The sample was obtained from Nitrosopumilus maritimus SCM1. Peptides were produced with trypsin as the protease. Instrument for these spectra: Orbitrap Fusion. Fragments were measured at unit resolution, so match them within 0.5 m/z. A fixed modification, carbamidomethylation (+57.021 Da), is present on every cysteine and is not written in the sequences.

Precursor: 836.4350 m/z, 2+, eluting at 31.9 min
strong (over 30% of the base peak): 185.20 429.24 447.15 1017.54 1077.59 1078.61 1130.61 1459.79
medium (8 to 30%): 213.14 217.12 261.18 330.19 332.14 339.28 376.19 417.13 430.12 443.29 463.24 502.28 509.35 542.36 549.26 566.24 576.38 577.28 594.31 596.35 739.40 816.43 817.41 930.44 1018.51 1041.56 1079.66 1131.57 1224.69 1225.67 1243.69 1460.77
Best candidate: IVSELLSNGYSSFQK
How sure: 99%
Competing matches: none close
Mods: none; Elemental formula: C75H118N18O25; Matched intensity: 42%; Bonds covered: 8 of 14; Protein match: DNA primase small subunit PriS (priS, A9A557); Protein positions: 253-267; Order not shown by the fragments: I1-V2, S3-E4, G9-Y10, S12-K15
Marked peaks: 185.20 [a2], 213.14 [b2], 429.24 [b4], 509.35 [y4], 542.36 [b5], 596.35 [y5], 816.43 [y7], 817.41 [y7 iso1], 930.44 [y8], 1017.54 [y9], 1018.51 [y9 iso1], 1130.61 [y10], 1131.57 [y10 iso1], 1243.69 [y11], 1459.79 [y13], 1460.77 [y13 iso1]